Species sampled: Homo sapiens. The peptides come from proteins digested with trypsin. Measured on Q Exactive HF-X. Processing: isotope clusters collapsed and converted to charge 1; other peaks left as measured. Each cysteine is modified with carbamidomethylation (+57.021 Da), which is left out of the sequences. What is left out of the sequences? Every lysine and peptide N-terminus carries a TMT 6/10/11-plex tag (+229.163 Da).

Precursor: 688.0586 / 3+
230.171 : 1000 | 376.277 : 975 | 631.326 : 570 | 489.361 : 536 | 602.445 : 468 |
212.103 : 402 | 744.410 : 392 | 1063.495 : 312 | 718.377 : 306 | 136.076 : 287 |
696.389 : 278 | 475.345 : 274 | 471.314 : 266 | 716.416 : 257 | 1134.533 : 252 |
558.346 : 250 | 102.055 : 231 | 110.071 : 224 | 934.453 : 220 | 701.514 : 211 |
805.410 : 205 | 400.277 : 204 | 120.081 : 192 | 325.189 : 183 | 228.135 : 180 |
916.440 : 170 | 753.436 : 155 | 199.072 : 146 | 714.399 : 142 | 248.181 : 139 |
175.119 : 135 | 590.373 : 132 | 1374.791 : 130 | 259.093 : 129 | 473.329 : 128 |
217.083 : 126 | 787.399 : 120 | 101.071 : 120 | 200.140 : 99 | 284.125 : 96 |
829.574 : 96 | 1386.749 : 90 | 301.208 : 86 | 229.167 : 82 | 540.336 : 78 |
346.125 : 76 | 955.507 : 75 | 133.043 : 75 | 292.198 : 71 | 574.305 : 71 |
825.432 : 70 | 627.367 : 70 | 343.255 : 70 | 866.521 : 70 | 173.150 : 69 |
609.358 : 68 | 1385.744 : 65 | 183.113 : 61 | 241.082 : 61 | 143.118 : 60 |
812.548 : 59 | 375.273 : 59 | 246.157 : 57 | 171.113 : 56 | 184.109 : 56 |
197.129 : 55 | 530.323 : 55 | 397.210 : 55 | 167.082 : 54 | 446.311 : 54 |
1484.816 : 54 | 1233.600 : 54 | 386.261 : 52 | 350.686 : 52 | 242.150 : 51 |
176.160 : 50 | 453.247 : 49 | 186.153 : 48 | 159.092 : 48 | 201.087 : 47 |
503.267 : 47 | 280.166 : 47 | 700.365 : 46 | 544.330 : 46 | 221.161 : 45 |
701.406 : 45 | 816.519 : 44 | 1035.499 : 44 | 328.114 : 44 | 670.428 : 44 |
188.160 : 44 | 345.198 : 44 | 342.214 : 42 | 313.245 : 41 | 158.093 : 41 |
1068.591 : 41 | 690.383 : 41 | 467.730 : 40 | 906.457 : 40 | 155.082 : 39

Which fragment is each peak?
mz,ion
376.277,y_1 +K
489.361,y_2 +L
602.445,y_3 +L
701.514,y_4 +V
829.574,y_5 +Q
301.208,b_1 +A
400.277,b_2 +V
471.314,b_3 +A
558.346,b_4 +S
718.377,b_5 +C
805.410,b_6 +S
934.453,b_7 +E
1063.495,b_8 +E
1134.533,b_9 +A
1233.600,b_10 +V
812.548,y_5-17
744.410,y_11-17^2+
540.336,b_4-18
700.365,b_5-18
787.399,b_6-18
916.440,b_7-18
690.383,a_5
906.457,a_7
1035.499,a_8
328.114,int(SEE-18)
346.125,int(SEE)
101.071,Q immonium
102.055,E immonium
133.043,C(cam) immonium
230.171,whole tag

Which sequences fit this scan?
AVASCSEEAVQVLLK
Probability: 99%